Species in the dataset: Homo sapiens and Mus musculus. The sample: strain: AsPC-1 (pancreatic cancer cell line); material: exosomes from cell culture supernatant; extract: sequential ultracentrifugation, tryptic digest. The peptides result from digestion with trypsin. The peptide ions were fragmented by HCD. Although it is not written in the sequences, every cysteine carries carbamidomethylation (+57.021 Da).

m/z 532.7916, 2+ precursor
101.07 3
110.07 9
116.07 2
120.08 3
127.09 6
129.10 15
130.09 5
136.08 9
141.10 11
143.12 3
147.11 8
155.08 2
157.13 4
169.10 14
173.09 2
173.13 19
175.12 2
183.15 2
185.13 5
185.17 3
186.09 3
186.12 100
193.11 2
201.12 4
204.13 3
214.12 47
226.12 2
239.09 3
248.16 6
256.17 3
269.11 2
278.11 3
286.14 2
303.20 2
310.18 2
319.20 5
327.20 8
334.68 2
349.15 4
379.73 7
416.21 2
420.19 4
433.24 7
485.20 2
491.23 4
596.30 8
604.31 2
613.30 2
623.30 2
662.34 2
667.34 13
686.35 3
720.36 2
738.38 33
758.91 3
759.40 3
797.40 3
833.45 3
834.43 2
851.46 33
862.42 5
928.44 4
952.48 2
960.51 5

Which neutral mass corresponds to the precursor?
Result 1063.569 Da; calc: (m/z − 1.00728) × 2.

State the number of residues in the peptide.
9 residues long.

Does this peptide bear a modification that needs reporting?
Negative.

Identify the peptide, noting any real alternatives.
NVIKEYNGK, probability 95%

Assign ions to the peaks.
129.10,y1-18
130.09,y1-17
136.08,Imm-Y
147.11,y1
186.12,a2
204.13,y2
214.12,b2
278.11,int YN
310.18,b3-17
327.20,b3
720.36,y6-18
738.38,y6
833.45,y7-18
834.43,y7-17
851.46,y7

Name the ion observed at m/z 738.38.
The signal at m/z 738.38 is annotated y6: the last 6 residues (KEYNGK), charge 1+.